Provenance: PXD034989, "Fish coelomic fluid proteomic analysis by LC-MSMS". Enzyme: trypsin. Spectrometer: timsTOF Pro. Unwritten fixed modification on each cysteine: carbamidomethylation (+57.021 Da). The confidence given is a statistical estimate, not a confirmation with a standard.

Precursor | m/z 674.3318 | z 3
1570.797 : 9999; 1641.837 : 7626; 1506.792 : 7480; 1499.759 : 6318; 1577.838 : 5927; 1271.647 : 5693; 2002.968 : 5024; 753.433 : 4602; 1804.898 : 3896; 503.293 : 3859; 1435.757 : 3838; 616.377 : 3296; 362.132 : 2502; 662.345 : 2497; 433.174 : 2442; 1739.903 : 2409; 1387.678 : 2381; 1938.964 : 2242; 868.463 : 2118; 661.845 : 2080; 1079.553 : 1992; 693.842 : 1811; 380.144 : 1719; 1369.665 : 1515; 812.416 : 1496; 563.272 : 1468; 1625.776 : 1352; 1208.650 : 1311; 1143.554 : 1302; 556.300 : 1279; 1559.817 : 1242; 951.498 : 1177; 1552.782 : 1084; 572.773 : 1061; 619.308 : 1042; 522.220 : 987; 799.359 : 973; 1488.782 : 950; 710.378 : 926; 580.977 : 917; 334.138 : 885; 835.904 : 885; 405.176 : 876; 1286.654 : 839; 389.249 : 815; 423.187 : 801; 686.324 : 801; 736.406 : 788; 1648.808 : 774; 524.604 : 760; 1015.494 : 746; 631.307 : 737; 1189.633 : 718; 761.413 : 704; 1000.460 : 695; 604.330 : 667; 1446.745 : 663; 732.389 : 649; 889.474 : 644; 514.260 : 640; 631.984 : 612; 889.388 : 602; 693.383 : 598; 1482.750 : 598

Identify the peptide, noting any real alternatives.
ESYAALDKQM(ox)DHLNTLR (confidence 0.99)

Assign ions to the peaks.
389.249 -> y3, 503.293 -> y4, 616.377 -> y5, 753.433 -> y6, 868.463 -> y7, 1015.494 -> y8, 1143.554 -> y9, 1271.647 -> y10, 693.842 -> y11(2+), 1499.759 -> y12, 1570.797 -> y13, 1641.837 -> y14, 1804.898 -> y15, 380.144 -> b3, 522.220 -> b5, 736.406 -> y6-17, 951.498 -> y8-64, 1079.553 -> y9-64, 563.272 -> y9-18(2+), 661.845 -> y11-64(2+), 1435.757 -> y12-64, 1506.792 -> y13-64, 1552.782 -> y13-18, 1577.838 -> y14-64, 812.416 -> y14-18(2+), 362.132 -> b3-18, 433.174 -> b4-18, 662.345 -> y11-64(2+) iso1